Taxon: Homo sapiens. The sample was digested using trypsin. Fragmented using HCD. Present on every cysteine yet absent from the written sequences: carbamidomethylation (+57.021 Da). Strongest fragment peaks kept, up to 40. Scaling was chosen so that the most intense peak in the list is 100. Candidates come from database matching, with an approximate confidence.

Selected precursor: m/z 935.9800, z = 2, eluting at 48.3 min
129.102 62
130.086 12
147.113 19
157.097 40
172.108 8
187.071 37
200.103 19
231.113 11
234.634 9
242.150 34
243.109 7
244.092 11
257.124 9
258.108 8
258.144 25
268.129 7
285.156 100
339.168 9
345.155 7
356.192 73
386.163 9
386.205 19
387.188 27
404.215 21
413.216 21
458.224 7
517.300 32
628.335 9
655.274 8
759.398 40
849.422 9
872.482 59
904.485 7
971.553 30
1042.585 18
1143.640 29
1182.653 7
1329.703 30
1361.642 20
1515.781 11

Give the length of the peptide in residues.
The peptide is 17 residues long.

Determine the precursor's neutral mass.
1869.945 Da. Working: subtract the proton mass 1.00728 from the m/z, then multiply by 2.

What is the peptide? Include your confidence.
1) [Carbamyl]-IQAGEGETAVLNQLQEK, 0.99

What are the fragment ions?
y1 at 147.113; y3 at 404.215; y4 at 517.300; y6 at 759.398; y7 at 872.482; y8 at 971.553; y9 at 1042.585; y10 at 1143.640; y12 at 1329.703; y14 at 1515.781; b1 at 157.097; b2 at 285.156; b3 at 356.192; b4 at 413.216; y1-NH3 at 130.086; y2-H2O at 258.144; y3-H2O at 386.205; y3-NH3 at 387.188; y5-NH3 at 628.335; y16-NH3 2+ at 849.422; b2-NH3 at 268.129; b3-NH3 at 339.168; a1 at 129.102; internal-QA-CO at 172.108; internal-GE at 187.071; internal-QA at 200.103; internal-QL at 242.150; internal-NQ at 243.109; internal-GEG at 244.092; internal-QAG at 257.124; internal-QE at 258.108

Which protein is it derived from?
Early endosome antigen 1 (EEA1, Q15075), residues 553 to 569.